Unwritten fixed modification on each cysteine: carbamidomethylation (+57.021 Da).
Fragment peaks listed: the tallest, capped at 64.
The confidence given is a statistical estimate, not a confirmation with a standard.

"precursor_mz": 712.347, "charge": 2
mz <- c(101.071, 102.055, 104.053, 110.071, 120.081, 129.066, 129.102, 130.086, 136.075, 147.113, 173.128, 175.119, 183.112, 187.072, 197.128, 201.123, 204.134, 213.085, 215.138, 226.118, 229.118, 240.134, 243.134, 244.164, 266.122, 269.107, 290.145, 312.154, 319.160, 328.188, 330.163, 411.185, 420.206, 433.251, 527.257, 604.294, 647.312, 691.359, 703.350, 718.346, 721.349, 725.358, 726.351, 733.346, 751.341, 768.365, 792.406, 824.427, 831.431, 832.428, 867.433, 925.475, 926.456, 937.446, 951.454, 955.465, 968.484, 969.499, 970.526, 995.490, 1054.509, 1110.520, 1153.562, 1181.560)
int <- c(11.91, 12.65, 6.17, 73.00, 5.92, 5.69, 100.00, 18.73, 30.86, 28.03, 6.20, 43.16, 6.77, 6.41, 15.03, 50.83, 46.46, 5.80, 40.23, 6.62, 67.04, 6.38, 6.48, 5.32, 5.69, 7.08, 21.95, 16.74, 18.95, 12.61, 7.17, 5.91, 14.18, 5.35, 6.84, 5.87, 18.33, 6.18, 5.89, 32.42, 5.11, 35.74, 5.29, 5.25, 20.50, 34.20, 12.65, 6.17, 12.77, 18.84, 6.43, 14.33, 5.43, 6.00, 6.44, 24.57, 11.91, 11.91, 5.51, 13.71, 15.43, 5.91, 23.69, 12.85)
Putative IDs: {"LSMHYTGTLTN(+0.98)GK": "almost certain, 99%"}
Modified residues: deamidation on N11 | Backbone bonds with an ion: 8 of 12 | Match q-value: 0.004 | Measured neutral mass: 1422.679 Da
Explained peaks: y1 (147.11), y2 (204.13), y3 (319.16), y4 (420.21), y7 (691.36), y8 (792.41), y9 (955.47), b2 (201.12), b6 (733.35), y1-H2O (129.10), y1-NH3 (130.09), y9-H2O (937.45), b2-H2O (183.11), a2 (173.13), precursor-H2O(2+) (703.35), LTN(+0.98)-H2O internal (312.15), LTN(+0.98) internal (330.16), Imm-M (104.05), Imm-H (110.07), Imm-Y (136.08)

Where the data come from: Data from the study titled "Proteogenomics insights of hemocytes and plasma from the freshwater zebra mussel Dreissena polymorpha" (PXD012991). Organism(s): Dreissena polymorpha. The protease here was trypsin. Measurements were performed with Q Exactive as the instrument.